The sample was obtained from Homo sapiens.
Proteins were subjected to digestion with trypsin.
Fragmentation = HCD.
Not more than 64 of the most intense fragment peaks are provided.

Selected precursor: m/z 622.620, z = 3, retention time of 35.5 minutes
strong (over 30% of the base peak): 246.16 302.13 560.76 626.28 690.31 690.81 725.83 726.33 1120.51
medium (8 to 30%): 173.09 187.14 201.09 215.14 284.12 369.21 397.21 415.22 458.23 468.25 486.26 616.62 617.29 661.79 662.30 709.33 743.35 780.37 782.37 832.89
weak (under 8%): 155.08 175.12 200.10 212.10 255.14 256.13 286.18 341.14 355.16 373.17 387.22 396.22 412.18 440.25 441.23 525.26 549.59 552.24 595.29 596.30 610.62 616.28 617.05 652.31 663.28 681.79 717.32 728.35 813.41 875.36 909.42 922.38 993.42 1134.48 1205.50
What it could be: {"AETLAGAMPNEAGGHPDAR as its M+1 isotope": "fairly high, 90%"}
Modified residues: none
Calculated mass: 1863.8534 Da
Share of listed intensity explained: 89%
Protein's organism: Homo sapiens
Measured neutral mass: 1864.838 Da (M+1 peak)
Order not fixed by the main ion series: A1-E2, P9-N10, P16-D17
Fragment annotation: a2 173.09 | y1 175.12 | int TL-28 187.14 | int AGA 200.10 | b2 201.09 | int PN 212.10 | int TL 215.14 | y2 246.16 | b3-18 284.12 | int TLA 286.18 | b3 302.13 | int PNE 341.14 | a4 387.22 | b4-18 397.21 | int PNEA 412.18 | b4 415.22 | y4 458.23 | b5-18 468.25 | b5 486.26 | b6-18 525.26 | y11-17^2 552.24 | y11^2 560.76 | y5 595.29 | b7-18 596.30 | prec-18^3 616.28 | prec-17^3 616.62 | y12^2 626.28 | y6 652.31 | y13^2 661.79 | y13^2 13C 662.30 | y14-17^2 681.79 | y14^2 690.31 | y14^2 13C 690.81 | y7 709.33 | y15-17^2 717.32 | y15^2 725.83 | y15^2 13C 726.33 | y8 780.37 | y16^2 782.37 | y17^2 832.89 | y9 909.42 | y11 1120.51